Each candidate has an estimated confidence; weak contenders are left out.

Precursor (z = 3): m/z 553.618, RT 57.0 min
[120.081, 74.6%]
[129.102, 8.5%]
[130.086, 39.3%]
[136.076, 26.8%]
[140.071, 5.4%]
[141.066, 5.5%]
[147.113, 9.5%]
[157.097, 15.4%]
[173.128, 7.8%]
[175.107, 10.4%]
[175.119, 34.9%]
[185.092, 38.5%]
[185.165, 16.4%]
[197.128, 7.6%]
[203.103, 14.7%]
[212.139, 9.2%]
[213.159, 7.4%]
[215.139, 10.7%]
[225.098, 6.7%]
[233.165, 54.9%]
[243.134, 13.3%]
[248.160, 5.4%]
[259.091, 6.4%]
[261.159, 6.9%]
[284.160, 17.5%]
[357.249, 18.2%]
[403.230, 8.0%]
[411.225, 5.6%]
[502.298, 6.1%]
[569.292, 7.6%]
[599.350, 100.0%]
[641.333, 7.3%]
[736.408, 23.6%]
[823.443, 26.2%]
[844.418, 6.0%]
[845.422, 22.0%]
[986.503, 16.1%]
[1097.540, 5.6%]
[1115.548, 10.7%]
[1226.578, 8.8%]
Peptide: TTVLEEYSHPVLDR
Posterior probability: 99%
Modifications: none | Molecular formula: C73H115N19O25 | Backbone bonds with an ion: 9 of 13 | Organism: Priestia megaterium | Neutral mass: 1657.832 Da | Stretches of unproven order: V3-E5, L12-D13
Assignments: y1 175.119 | y3 403.230 | y4 502.298 | y5 599.350 | y6 736.408 | y7 823.443 | y8 986.503 | y9 1115.548 | b2 203.103 | y9-H2O 1097.540 | y10-H2O 1226.578 | b2-H2O 185.092 | b3-H2O 284.160 | a2 175.107 | int VL-CO 185.165 | int PV 197.128 | int VL 213.159 | int LE-CO 215.139 | int SH 225.098 | int LE 243.134 | int EE 259.091 | Imm-Y 136.076

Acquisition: The sample material stems from Priestia megaterium NBRC 15308 = ATCC 14581. Cleavage enzyme: trypsin. Recorded on Q Exactive.